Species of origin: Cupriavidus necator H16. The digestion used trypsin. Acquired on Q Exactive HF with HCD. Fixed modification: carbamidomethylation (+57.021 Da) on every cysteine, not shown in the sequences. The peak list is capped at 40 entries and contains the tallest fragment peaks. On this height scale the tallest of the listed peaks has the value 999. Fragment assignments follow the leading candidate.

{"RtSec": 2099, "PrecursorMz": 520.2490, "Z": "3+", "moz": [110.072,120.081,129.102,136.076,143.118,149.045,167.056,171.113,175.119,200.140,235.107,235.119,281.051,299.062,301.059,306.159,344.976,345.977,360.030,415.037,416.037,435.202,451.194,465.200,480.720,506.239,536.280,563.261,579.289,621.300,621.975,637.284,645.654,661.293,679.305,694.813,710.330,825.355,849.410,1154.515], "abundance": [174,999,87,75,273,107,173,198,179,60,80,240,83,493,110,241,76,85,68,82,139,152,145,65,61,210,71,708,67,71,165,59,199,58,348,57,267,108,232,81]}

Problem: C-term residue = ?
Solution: That is arginine (R).

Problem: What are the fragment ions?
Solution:
175.12	y1
306.16	y2
435.20	y3
506.24	y4
563.26	y5
710.33	y6
825.36	y7
1154.52	y10
694.81	y12++
171.11	b2
621.30	b6
849.41	b8
637.28	y11-H2O++
143.12	a2
235.12	PH internal
451.19	PHTD internal
679.31	PHTDID internal
110.07	immonium H
120.08	immonium F

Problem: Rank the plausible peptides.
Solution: VAPHTDIDFGAEMR
Probability: 99%

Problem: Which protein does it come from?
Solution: DUF1835 domain-containing protein (E6A55_17980, A0AAE5ZHA7), residues 58 to 71; number of other genes with the same peptide: 1.

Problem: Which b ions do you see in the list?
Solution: b2, b6 and b8.

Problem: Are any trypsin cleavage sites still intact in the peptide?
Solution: The peptide contains none.